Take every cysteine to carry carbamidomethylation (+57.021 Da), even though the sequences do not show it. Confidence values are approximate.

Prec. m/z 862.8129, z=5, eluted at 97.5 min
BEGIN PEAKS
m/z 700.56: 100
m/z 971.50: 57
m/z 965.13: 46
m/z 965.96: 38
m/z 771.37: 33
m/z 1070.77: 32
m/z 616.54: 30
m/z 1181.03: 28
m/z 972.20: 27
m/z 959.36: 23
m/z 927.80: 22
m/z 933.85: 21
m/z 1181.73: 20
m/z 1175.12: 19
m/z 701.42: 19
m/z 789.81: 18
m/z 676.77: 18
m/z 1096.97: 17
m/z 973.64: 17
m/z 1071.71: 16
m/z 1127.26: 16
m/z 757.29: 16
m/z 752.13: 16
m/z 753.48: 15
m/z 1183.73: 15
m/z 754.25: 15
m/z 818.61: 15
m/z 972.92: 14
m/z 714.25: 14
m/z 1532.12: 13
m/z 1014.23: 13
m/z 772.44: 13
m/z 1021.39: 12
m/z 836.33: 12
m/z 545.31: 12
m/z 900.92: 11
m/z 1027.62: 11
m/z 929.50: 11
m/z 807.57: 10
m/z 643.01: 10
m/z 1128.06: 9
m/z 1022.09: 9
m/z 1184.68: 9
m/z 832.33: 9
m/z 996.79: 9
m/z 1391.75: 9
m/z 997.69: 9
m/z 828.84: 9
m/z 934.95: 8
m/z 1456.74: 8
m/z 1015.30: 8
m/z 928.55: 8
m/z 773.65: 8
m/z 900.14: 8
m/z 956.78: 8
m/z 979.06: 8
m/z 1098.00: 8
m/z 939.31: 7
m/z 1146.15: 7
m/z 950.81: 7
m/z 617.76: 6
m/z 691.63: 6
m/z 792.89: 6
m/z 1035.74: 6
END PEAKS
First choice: YRLHDNQNGWSGDSAPVELILSDETLPAPEFSPEPESGR
Chance of being right: 0.90
Modifications: none
Precursor error: +1.9 ppm
Share of listed intensity explained: 36%
Backbone bonds with an ion: 11 of 38
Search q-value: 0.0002
Protein: Alpha-1B-glycoprotein (A1BG, P04217)
Protein positions: 281-319
Organism: Homo sapiens
Measured neutral mass: 4309.028 Da
Order not fixed by the main ion series: Y1-W10, S11-E18, D23-E24, T25-L26, P27-A28, P29-S32, P33-E34, P35-R39
What each peak is:
- y5, 545.31
- y7, 771.37
- y11²⁺, 616.54
- y13²⁺, 700.56
- y15²⁺, 807.57
- y17²⁺, 929.50
- y18²⁺, 972.92
- b10²⁺, 643.01
- b18²⁺, 1014.23
- b19²⁺, 1070.77
- b20²⁺, 1127.26
- b21²⁺, 1183.73
- b22³⁺, 818.61
- b26³⁺, 971.50
- y7 13C, 772.44

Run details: The origin of the sample is Homo sapiens. Plasma proteomics of human participants challenged with wild-type toxigenic or toxin-negative Salmonella Typhi, compared with uninfected baseline samples. The study asks which host proteins are released in response to typhoid toxin during bacteraemia. Conditions of this sample: material: blood plasma, immunodepleted of 14 abundant proteins. Enzyme: trypsin. The instrument was LTQ Orbitrap Elite, and the fragmentation method was CID. Fragments were measured at unit resolution, so match them within 0.5 m/z.